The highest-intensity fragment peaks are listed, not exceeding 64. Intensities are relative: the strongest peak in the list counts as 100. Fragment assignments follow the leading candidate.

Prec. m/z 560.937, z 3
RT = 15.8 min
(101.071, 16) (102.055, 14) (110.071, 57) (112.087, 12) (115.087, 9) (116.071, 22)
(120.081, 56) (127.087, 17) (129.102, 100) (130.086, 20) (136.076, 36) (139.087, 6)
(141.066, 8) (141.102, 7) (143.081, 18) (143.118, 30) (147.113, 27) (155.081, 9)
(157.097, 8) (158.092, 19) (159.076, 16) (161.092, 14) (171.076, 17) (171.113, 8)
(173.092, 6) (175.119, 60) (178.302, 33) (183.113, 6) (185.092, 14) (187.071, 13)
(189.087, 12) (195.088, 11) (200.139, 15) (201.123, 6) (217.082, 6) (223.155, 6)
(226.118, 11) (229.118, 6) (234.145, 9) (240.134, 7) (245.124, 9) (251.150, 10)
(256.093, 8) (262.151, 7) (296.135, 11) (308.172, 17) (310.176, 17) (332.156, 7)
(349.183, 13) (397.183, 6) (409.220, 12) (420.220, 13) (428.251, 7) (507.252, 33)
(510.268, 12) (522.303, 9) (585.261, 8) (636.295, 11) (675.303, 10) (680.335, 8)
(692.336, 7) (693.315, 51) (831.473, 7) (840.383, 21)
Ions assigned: immonium Q at 101.071, immonium E at 102.055, immonium R-NH3 at 112.087, immonium F at 120.081, y1-NH3 at 158.092, y1 at 175.119, b2-NH3 at 183.113, b2 at 200.139, y2-NH3 at 245.124, y2 at 262.151, y3-NH3 at 332.156, y3 at 349.183, y4 at 420.220, b4 at 428.251, y5 at 507.252, y6 at 636.295, y7-H2O at 675.303, y7 at 693.315, y8 at 840.383
Peptide: AKIDGNNQFGESASSR [99%]
Mods: none
Monoisotopic mass: 1679.7863 Da
Cleavages seen: 10 of 15
Observed mass: 1679.789 Da

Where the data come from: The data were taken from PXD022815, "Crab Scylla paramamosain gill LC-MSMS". This sample is of Scylla paramamosain origin. The peptides come from proteins digested with trypsin. For these measurements the instrument was Orbitrap Fusion Lumos and fragmentation was done by HCD.